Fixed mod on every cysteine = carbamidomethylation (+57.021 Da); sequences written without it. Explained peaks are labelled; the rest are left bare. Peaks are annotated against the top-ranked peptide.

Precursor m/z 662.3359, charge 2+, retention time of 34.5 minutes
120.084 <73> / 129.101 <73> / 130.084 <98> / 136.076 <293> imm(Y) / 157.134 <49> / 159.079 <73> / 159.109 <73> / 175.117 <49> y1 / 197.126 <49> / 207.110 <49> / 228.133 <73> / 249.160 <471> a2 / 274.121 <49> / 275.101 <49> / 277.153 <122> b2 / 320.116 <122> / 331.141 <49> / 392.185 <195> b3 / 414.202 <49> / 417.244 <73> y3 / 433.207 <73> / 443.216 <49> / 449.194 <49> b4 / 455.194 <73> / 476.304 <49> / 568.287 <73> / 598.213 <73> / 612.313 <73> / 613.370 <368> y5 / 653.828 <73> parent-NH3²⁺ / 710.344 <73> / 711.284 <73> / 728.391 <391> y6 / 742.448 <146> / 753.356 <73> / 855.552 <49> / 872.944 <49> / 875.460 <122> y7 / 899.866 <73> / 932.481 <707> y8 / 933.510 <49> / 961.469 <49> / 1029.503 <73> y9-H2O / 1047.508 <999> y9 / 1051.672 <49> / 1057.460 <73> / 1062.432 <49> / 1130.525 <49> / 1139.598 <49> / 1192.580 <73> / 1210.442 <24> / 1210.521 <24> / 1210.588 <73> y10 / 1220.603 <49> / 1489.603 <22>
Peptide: LYDGFDPVIER
Estimated confidence: favoured
Other contenders: LYDGFDPVLER [outside chance]
Mass alone cannot separate the I and L versions.
Neutral mass: 1322.657 Da

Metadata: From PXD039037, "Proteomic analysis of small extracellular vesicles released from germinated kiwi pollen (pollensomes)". Biological source: Actinidia chinensis. Peptides were generated by digestion with trypsin. Instrument | TripleTOF 6600.